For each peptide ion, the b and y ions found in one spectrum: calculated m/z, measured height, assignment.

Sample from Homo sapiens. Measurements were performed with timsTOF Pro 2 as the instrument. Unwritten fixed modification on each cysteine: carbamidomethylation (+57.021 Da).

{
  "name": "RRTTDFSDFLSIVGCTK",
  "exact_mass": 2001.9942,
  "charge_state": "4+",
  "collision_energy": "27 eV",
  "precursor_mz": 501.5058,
  "msms": [[490.233,100,"b8++"],[564.281,73,"y5"],[563.767,63,"b9++"],[764.397,43,"y7"],[663.826,41,"b11++"],[465.213,38,"y4"],[620.309,34,"b10++"],[677.365,30,"y6"],[769.902,25,"b13++"],[432.720,23,"b7++"],[720.367,23,"b12++"],[248.160,22,"y2"],[315.670,21,"b5++"],[408.191,15,"y3"],[777.400,15,"b6"],[979.459,10,"b8"],[877.481,10,"y8"],[1126.528,2,"b9"]]
}

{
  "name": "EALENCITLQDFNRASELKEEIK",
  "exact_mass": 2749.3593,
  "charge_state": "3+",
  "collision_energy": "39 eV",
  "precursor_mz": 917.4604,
  "msms": [[557.257,100,"b5"],[931.419,94,"b8"],[443.214,85,"b4"],[1246.092,81,"b21++"],[888.423,78,"b15++"],[961.005,75,"y16++"],[1275.647,72,"y21++"],[314.171,71,"b3"],[853.939,71,"y14++"],[910.481,63,"y15++"],[975.536,63,"y8"],[789.910,62,"y13++"],[1017.547,62,"y17++"],[201.087,54,"b2"],[1154.584,53,"y19++"],[518.282,51,"y4"],[717.287,43,"b6"],[1219.105,43,"y20++"],[1046.573,23,"y9"],[1097.562,20,"y18++"],[759.461,13,"y6"]]
}

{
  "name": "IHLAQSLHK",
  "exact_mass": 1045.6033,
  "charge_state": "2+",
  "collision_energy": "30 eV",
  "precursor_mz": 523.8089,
  "msms": [[251.150,100,"b2"],[796.468,92,"y7"],[484.288,81,"y4"],[683.383,81,"y6"],[612.346,74,"y5"],[650.362,45,"b6"],[397.256,43,"y3"],[364.234,37,"b3"],[933.526,33,"y8"],[284.172,30,"y2"],[563.330,30,"b5"],[763.446,29,"b7"],[435.271,25,"b4"]]
}